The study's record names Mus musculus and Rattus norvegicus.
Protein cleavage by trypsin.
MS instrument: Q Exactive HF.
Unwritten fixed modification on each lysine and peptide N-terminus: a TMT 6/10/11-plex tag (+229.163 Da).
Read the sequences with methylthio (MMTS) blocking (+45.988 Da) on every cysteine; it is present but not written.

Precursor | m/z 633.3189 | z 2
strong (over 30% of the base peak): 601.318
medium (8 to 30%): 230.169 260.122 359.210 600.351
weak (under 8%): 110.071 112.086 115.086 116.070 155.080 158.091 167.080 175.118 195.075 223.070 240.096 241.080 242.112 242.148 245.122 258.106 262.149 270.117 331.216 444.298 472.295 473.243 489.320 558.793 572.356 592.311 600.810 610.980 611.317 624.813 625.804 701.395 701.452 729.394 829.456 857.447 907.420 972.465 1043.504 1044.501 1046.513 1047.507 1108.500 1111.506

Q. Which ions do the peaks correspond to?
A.
y1	175.118
y2	262.149
y7	907.420
b1	359.210
b2	472.295
b3	600.351
b4	729.394
b5	857.447
y1-NH3	158.091
y2-NH3	245.122
y4-CH4SO	473.243
y4-H2O 2+	260.122
a1	331.216
a2	444.298
a3	572.356
a4	701.395
a5	829.456
precursor-CH4SO 2+	601.318
imm. R-NH3	112.086
intact tag	230.169

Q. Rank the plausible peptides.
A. ELQEQM(+15.99)SR (0.99)

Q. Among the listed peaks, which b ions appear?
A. b1, b2, b3, b4 and b5.